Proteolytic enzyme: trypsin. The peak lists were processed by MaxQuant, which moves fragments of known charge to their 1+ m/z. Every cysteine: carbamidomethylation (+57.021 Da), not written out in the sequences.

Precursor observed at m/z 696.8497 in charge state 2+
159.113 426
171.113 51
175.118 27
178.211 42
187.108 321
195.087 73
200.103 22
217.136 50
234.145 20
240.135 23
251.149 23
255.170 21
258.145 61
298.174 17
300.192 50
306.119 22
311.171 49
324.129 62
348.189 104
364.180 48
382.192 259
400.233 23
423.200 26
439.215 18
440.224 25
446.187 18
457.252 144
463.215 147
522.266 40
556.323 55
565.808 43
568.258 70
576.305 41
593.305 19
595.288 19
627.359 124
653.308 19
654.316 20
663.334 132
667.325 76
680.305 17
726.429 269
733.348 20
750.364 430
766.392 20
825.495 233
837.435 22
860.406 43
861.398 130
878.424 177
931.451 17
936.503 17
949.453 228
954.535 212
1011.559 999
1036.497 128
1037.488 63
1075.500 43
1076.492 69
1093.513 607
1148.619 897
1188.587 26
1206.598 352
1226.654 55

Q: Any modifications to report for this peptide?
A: No.

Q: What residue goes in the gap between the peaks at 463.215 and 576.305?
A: A difference of 113.090 is observed; it matches leucine or isoleucine (L/I), residue mass 113.084.

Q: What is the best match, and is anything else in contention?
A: SVLGSAQSSIDNSK
Posterior probability: 0.99

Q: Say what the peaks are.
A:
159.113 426 a2
171.113 51 internal-LG
175.118 27 unknown
178.211 42 unknown
187.108 321 b2
195.087 73 unknown
200.103 22 internal-AQ
217.136 50 unknown
234.145 20 y2
240.135 23 internal-LGS-H2O
251.149 23 unknown
255.170 21 unknown
258.145 61 internal-LGS
298.174 17 unknown
300.192 50 b3
306.119 22 unknown
311.171 49 unknown
324.129 62 unknown
348.189 104 y3
364.180 48 unknown
382.192 259 unknown
400.233 23 unknown
423.200 26 unknown
439.215 18 unknown
440.224 25 unknown
446.187 18 y4-NH3
457.252 144 unknown
463.215 147 y4
522.266 40 unknown
556.323 55 unknown
565.808 43 unknown
568.258 70 unknown
576.305 41 y5
593.305 19 unknown
595.288 19 y12-NH3++
627.359 124 unknown
653.308 19 unknown
654.316 20 unknown
663.334 132 y6
667.325 76 unknown
680.305 17 unknown
726.429 269 unknown
733.348 20 unknown
750.364 430 y7
766.392 20 unknown
825.495 233 unknown
837.435 22 unknown
860.406 43 y8-H2O
861.398 130 y8-NH3
878.424 177 y8
931.451 17 y9-H2O
936.503 17 unknown
949.453 228 y9
954.535 212 unknown
1011.559 999 unknown
1036.497 128 y10
1037.488 63 unknown
1075.500 43 y11-H2O
1076.492 69 y11-NH3
1093.513 607 y11
1148.619 897 unknown
1188.587 26 y12-H2O
1206.598 352 y12
1226.654 55 unknown

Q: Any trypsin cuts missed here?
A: None.

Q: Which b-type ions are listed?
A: b2 and b3.

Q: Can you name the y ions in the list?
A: y2, y3, y4, y5, y6, y7, y8, y9, y10, y11 and y12.